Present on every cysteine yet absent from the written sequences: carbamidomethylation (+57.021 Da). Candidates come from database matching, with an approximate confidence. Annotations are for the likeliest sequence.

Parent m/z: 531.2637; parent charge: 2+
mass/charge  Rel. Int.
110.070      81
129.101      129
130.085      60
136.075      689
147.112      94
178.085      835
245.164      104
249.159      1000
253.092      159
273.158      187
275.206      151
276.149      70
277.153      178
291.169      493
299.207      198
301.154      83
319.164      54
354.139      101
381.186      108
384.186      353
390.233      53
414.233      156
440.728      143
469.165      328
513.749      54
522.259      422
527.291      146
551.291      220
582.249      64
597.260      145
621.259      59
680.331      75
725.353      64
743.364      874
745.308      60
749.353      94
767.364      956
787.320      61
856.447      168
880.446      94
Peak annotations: 110.070 (Imm-H), 129.101 (y1-H2O), 130.085 (y1-NH3), 136.075 (Imm-Y), 147.112 (y1), 178.085 (a1), 253.092 (int. HD), 275.206 (y2), 291.169 (a2), 301.154 (b2-H2O), 319.164 (b2), 354.139 (int. SEH), 381.186 (int. HDK), 390.233 (y3), 469.165 (int. SEHD), 522.259 (p-H2O²⁺), 527.291 (y4), 725.353 (y6-H2O), 743.364 (y6), 787.320 (b6), 856.447 (y7)
Plausible peptides:
#1 [+42.0106]-YISEHDKK (0.85)
#2 something else (0.15)
Mods: acetylation on the N-terminus | Molecular formula: C47H72N12O16 | Calculated monoisotopic mass: 1060.5189 Da | Share of listed intensity explained: 55% | Backbone bonds with an ion: 6 of 7 | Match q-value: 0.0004 | Order taken from the database: S3-E4

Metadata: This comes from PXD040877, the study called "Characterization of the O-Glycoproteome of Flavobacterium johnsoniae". The biological source of the sample is Flavobacterium johnsoniae UW101. Sample details: strain: UW101; material: soluble fraction; extract: SDS-PAGE gel bands, trypsin digest. Protease used: trypsin. The instrument was Orbitrap Fusion Lumos.